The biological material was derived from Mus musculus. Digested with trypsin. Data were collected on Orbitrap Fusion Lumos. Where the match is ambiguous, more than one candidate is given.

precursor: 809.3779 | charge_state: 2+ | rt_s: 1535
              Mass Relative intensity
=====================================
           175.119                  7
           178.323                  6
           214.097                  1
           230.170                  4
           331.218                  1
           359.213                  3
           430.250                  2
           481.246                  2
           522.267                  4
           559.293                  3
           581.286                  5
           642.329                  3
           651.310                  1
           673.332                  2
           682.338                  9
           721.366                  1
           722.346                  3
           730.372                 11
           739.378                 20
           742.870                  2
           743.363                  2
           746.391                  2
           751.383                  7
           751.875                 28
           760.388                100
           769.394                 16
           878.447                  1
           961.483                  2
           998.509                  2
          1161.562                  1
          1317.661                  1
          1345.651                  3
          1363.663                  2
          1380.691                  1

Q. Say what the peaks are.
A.
760.388,parent-H3PO4²⁺
175.119,y1
581.286,y10-H3PO4²⁺
230.170,cleaved tag
522.267,y4
559.293,b3
359.213,b1
1345.651,b10-H3PO4
722.346,y6
642.329,b4-H3PO4
961.483,y8-H3PO4
673.332,b10-H3PO4²⁺
998.509,b7-H3PO4
481.246,y8-H3PO4²⁺
430.250,b2
878.447,y7
331.218,a1
1161.562,y10-H3PO4
651.310,y5

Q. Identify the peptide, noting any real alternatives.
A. [TMT6plex]-EAET[Phospho]RAEFAER
Conf.: very high
Runners-up: n/a

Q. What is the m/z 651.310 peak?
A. m/z 651.310 corresponds to y5, i.e. the last 5 residues (EFAER), charge 1+.

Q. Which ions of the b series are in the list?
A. b1, b2 and b3.

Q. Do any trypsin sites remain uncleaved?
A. 1 (after R5).